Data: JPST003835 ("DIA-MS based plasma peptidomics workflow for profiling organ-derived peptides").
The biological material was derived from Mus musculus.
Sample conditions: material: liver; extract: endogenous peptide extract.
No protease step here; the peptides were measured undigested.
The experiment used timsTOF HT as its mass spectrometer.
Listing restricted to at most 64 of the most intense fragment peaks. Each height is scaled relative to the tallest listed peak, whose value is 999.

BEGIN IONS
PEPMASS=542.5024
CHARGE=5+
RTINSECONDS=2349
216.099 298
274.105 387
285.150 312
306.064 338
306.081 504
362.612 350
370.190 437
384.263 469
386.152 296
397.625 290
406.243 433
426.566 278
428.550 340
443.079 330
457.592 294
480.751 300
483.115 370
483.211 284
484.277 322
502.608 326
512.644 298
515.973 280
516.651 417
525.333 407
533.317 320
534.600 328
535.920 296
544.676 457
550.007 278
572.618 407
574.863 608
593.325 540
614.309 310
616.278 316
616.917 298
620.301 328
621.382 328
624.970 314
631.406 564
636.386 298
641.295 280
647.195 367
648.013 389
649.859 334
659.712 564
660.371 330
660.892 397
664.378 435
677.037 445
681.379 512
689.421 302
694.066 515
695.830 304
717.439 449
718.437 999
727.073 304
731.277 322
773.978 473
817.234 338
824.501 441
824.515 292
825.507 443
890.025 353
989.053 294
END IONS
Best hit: LNGDTITNTMTLGDIVYKRVSKRI
How sure: 0.90
Modified residues: none | Chemical formula: C117H202N34O37S | Calculated mass: 2707.4691 Da | Mass error: +2.4 ppm | Cleavages seen: 8 of 23 | From protein: Fatty acid-binding protein, liver (Fabp1, P12710) | Taxon: Mus musculus
Labelled peaks: b5-H2O (483.211), y8^2 (525.333), y14^3 (550.007), y9^2 (574.863), b6 (614.309), y10^2 (631.406), y12^2 (717.439), y13^2 (773.978), y14^2 (824.501), y15^2 (890.025), y17-NH3^2 (989.053)